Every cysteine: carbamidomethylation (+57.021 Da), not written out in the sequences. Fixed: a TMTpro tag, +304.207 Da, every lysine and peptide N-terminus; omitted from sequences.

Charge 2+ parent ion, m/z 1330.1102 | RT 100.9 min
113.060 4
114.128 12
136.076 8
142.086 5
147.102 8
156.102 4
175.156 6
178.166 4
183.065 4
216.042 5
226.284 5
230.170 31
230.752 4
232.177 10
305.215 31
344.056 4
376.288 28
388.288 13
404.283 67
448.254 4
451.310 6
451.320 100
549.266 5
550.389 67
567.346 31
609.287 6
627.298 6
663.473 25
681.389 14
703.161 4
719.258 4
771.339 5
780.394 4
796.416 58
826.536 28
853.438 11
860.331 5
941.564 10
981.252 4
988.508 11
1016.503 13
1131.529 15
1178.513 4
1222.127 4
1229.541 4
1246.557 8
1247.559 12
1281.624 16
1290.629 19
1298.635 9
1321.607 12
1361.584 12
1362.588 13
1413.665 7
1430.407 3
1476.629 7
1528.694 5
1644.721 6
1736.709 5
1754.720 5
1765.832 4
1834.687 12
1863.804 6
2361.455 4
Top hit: VYNDGYDDDNY[Phospho]DYIVK
Confidence: 0.99
Alternatives: nothing close
Monoisotopic mass: 2658.2024 Da | Precursor mass error: +1.3 ppm | Intensity explained: 71% | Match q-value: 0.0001 | Source protein: Dual specificity tyrosine-phosphorylation-regulated kinase 1A (DYRK1A, Q13627) | Organism: Homo sapiens | Observed mass: 2658.206 Da
Assigned peaks:
mz,ion
451.320,y1
550.389,y2
663.473,y3
826.536,y4
941.564,y5
1298.635,y7
1413.665,y8
1528.694,y9
1863.804,y12
404.283,b1
567.346,b2
681.389,b3
796.416,b4
853.438,b5
1016.503,b6
1131.529,b7
1246.557,b8
1361.584,b9
1229.541,b8-17
376.288,a1
988.508,a6
1321.607,precursor-17^2
136.076,imm. Y
216.042,imm. Y(ph)
305.215,intact tag
1247.559,b8 13C
1362.588,b9 13C

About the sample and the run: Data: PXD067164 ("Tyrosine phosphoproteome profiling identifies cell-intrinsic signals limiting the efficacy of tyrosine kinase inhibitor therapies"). The biological source of the sample is Homo sapiens. Recorded for this sample: material: cultured cancer cells; medium: RPMI-1640 with 10% FBS; extract: phosphotyrosine peptide immunoprecipitation then Fe-NTA enrichment. The digestion used trypsin. Fragmentation: HCD; instrument: Orbitrap Exploris 480.